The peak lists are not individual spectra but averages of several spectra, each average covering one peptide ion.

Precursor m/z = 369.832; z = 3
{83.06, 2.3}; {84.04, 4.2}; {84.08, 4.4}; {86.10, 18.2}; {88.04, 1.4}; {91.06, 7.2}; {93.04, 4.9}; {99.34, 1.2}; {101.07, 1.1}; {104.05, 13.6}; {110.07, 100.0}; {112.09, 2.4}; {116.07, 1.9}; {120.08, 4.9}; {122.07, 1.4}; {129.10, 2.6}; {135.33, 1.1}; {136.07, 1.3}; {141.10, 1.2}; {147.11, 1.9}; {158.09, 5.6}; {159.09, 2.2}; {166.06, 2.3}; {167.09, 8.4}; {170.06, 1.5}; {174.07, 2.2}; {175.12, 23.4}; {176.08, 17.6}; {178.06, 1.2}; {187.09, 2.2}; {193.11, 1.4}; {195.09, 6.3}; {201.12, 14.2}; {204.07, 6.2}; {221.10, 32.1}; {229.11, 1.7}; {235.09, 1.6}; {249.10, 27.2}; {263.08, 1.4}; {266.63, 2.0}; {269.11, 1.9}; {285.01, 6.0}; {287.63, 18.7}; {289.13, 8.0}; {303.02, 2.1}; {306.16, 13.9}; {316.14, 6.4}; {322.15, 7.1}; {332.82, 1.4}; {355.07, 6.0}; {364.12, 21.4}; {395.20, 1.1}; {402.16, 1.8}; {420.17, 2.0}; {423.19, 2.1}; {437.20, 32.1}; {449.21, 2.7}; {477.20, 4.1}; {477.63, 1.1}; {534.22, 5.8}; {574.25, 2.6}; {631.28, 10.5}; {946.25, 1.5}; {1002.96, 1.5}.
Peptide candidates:
- Q[-17.0265]HDLGHMMR (confident, 99%)
Calculated monoisotopic mass: 1106.4750 Da
Intensity explained: 79%
Protein match: Fibronectin (Fn1, P11276)
Protein's organism: Mus musculus
Marked peaks: 84.04 = a1 | 86.10 = imm(L/I) | 88.04 = imm(D) | 104.05 = imm(M) | 110.07 = imm(H) | 112.09 = imm(R-17) | 158.09 = y1-17 | 167.09 = int. GH-28 | 175.12 = y1 | 195.09 = int. GH | 201.12 = int. DL-28 | 221.10 = a2 | 229.11 = int. DL | 235.09 = int. MM-28 | 249.10 = b2 | 263.08 = int. MM | 269.11 = int. HM | 287.63 = y4^2+ | 289.13 = y2-17 | 306.16 = y2 | 316.14 = y5^2+ | 332.82 = y8^3+ | 364.12 = b3 | 420.17 = y3-17 | 423.19 = int. HDLG | 437.20 = y3 | 449.21 = a4 | 477.20 = b4 | 534.22 = b5 | 574.25 = y4 | 631.28 = y5

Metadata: The sample derives from Mus musculus. For these spectra the fragmentation method was HCD.